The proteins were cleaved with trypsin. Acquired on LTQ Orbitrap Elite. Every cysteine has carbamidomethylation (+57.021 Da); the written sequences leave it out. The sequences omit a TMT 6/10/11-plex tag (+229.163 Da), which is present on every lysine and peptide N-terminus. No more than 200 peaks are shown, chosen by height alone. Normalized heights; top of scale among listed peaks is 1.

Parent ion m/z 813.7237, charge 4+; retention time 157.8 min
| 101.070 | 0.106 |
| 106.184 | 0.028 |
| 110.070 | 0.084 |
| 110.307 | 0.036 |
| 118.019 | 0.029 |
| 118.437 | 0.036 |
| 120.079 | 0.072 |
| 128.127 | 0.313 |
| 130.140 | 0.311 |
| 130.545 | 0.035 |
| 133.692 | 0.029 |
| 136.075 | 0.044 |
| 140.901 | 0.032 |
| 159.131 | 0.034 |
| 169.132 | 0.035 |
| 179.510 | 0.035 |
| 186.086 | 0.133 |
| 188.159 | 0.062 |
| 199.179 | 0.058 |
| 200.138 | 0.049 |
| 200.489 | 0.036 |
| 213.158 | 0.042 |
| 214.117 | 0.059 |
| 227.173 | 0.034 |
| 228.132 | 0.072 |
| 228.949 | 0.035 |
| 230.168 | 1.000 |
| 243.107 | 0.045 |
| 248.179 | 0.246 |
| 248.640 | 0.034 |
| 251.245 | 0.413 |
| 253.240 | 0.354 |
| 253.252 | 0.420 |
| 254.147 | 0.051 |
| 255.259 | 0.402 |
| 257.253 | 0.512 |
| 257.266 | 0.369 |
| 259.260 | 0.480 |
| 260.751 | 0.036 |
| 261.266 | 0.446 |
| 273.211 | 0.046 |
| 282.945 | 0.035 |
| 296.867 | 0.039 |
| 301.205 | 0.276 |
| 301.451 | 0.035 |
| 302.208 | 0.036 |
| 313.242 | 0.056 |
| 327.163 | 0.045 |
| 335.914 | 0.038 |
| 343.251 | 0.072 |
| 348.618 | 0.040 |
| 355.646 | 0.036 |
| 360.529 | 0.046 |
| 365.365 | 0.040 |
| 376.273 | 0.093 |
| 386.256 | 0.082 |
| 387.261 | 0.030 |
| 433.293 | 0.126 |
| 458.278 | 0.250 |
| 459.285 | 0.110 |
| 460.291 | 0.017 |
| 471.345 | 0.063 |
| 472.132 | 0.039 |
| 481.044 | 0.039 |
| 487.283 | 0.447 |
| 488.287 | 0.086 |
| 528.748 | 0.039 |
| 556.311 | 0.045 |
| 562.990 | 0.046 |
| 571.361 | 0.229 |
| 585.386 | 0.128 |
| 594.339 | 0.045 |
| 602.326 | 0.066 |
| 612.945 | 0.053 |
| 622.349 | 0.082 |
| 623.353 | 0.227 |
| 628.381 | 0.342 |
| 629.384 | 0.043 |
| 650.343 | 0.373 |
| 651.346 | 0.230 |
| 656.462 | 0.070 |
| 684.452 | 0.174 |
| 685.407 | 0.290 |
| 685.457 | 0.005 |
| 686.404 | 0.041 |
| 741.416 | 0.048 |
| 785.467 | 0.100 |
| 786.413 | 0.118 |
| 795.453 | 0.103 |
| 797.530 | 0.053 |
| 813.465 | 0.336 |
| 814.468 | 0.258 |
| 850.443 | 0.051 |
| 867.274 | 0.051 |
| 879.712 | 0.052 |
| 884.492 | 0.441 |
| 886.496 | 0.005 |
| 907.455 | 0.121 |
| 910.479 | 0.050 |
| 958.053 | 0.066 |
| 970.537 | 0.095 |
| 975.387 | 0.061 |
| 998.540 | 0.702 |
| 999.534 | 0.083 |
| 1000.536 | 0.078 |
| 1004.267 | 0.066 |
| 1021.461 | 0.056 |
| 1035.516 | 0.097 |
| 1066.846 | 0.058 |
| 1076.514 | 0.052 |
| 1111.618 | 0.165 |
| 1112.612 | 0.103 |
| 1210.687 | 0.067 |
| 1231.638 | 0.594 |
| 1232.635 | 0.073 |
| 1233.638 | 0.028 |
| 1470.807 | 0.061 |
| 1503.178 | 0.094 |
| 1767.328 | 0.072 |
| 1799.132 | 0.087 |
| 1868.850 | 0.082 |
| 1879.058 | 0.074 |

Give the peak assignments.
immonium Q (101.070); reporter ion (128.127); reporter ion (130.140); internal LGG (228.132); intact tag (230.168); internal GGQ (243.107); b(1) (343.251); y(1) (376.273); y(2) (433.293); b(2) (458.278); b(2) M+1 (459.285); b(2) M+2 (460.291); b(3) (571.361); internal NLK (585.386); b(4) (628.381); b(4) M+1 (629.384); internal VNLK (684.452); b(5) (685.407); internal VNLK M+1 (685.457); b(5) M+1 (686.404); b(6)-H2O (795.453); y(6) (850.443); b(7) (884.492); y(7) (907.455); y(14)²⁺ (958.053); y(24)³⁺ (970.537); b(8) (998.540); y(8) (1035.516); b(9) (1111.618); b(9) M+1 (1112.612); y(10) (1231.638); y(10) M+1 (1232.635); y(10) M+2 (1233.638)

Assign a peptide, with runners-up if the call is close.
LN(+0.98)LGGQANIIIVNLKPVQGSSNEGK
Conf.: 99%